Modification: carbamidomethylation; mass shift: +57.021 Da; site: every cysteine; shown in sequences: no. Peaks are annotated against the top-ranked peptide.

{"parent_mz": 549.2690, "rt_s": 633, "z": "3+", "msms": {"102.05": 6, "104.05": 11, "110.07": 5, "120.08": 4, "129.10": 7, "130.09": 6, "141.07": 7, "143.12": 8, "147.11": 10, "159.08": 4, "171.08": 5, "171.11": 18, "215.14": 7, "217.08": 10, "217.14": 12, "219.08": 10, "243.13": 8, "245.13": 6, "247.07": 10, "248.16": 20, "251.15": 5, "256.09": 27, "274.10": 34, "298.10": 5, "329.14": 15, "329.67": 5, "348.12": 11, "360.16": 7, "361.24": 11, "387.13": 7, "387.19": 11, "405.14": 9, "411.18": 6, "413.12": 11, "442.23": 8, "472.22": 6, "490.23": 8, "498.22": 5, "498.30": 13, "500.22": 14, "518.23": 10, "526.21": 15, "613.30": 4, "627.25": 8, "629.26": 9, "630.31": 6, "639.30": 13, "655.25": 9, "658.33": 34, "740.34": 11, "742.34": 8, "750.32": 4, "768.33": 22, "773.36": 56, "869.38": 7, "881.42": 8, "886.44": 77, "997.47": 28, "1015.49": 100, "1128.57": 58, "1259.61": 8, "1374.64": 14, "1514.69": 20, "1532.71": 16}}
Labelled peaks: 147.11: y1+ +K, 248.16: y2+ +T, 361.24: y3+ +I, 498.30: y4+ +H, 658.33: y5+ +C, 329.67: y5++, 773.36: y6+ +D, 886.44: y7+ +L, 1015.49: y8+ +E, 1128.57: y9+ +L, 1259.61: y10+ +M, 630.31: y10++, 1374.64: y11+ +D, 1532.71: y13+ +GT, 171.11: b2+ +IG, 387.19: b4+ +TD, 518.23: b5+ +M, 129.10: y1-H2O+, 130.09: y1-NH3+, 997.47: y8-H2O+, 1514.69: y13-H2O+, 500.22: b5-H2O+, 613.30: b6-H2O+, 742.34: b7-H2O+, 143.12: a2+, 490.23: a5+, 141.07: int(GT-H2O), 159.08: int(GT), 215.14: int(IT), 217.08: int(TD), 217.14: int(ML-CO), 219.08: int(DM-CO), 243.13: int(LE), 245.13: int(ML), 247.07: int(DM), 251.15: int(HI), 256.09: int(GTD-H2O), 274.10: int(GTD), 298.10: int(CH), 348.12: int(TDM), 360.16: int(DML), 405.14: int(GTDM), 411.18: int(CHI), 413.12: int(DCH), 526.21: int(LDCH), 102.05: imm E, 104.05: imm M, 110.07: imm H
Best hit: IGTDMLELDCHITK
Reliability: high
Backbone bonds with an ion: 13 of 13; Observed mass: 1644.785 Da

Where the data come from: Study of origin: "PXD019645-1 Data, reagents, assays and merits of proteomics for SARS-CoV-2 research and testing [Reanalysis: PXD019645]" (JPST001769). Protease: trypsin. Note that the instrument was Orbitrap Fusion Lumos.